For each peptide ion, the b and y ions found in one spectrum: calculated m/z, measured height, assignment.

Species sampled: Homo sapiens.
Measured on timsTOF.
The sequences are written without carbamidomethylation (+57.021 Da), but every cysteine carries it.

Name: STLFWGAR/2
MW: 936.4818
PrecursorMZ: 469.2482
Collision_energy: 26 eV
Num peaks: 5
303.178 228 y3
489.257 845 y4
635.319 154 b5
636.325 999 y5
749.409 440 y6

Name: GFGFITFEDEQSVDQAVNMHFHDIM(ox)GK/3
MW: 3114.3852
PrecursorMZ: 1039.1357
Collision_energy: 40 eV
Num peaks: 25
262.119 999 b3
409.187 593 b4
522.271 748 b5
579.281 497 y5
623.319 449 b6
708.332 326 y12 2+
716.340 187 y6
770.387 427 b7
829.874 374 y14 2+
899.430 326 b8
922.925 144 y16 2+
1014.457 385 b9
1051.475 369 y18 2+
1108.989 978 y19 2+
1173.510 475 y20 2+
1247.044 427 y21 2+
1269.063 299 b22 2+
1271.558 219 b11
1297.568 646 y22 2+
1326.577 342 b23 2+
1354.110 588 y23 2+
1383.119 310 b24 2+
1456.155 326 y25 2+
1457.658 139 b13
1658.741 59 y14

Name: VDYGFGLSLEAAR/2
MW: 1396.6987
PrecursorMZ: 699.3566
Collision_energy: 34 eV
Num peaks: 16
378.166 145 b3
435.187 542 b4
446.236 440 y4
559.320 306 y5
582.256 365 b5
639.277 338 b6
646.352 999 y6
752.361 403 b7
759.436 349 y7
816.457 897 y8
839.393 344 b8
952.477 360 b9
963.526 263 y9
1020.547 446 y10
1081.520 236 b10
1183.611 328 y11